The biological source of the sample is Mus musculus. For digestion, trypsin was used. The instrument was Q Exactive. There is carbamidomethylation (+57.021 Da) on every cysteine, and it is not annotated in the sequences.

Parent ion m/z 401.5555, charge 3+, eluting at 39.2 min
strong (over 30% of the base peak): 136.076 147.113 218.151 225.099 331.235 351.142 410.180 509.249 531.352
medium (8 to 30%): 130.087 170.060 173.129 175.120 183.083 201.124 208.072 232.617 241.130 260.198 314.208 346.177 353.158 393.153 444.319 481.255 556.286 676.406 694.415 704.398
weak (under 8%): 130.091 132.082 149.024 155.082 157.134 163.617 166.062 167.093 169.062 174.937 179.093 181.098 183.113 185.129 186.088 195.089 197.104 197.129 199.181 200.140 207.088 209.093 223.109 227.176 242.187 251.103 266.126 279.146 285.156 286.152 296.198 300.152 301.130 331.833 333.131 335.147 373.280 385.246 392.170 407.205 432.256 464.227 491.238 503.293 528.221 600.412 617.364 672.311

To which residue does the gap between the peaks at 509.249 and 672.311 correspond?
Difference 163.062, in line with tyrosine (Y) (residue mass 163.063).

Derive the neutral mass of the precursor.
1201.645 Da = 3 × (m/z − 1.00728).

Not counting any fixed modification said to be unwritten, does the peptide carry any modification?
No.

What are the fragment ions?
  147.113 y1 +K
  218.151 y2 +A
  331.235 y3 +L
  444.319 y4 +L
  531.352 y5 +S
  694.415 y6 +Y
  225.099 b2 +SH
  353.158 b3 +Q
  410.180 b4 +G
  509.249 b5 +V
  672.311 b6 +Y
  130.087 y1-NH3
  200.140 y2-H2O
  201.124 y2-NH3
  314.208 y3-NH3
  676.406 y6-H2O
  207.088 b2-H2O
  335.147 b3-H2O
  392.170 b4-H2O
  393.153 b4-NH3
  491.238 b5-H2O
  197.104 a2
  481.255 a5
  157.134 internal LA-CO
  185.129 internal LA
  186.088 internal QG
  199.181 internal LL-CO
  223.109 internal YS-CO
  227.176 internal LL
  251.103 internal YS
  266.126 internal HQ
  285.156 internal QGV
  385.246 internal SLLA
  136.076 imm. Y

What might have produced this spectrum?
- SHQGVYSLLAK, firm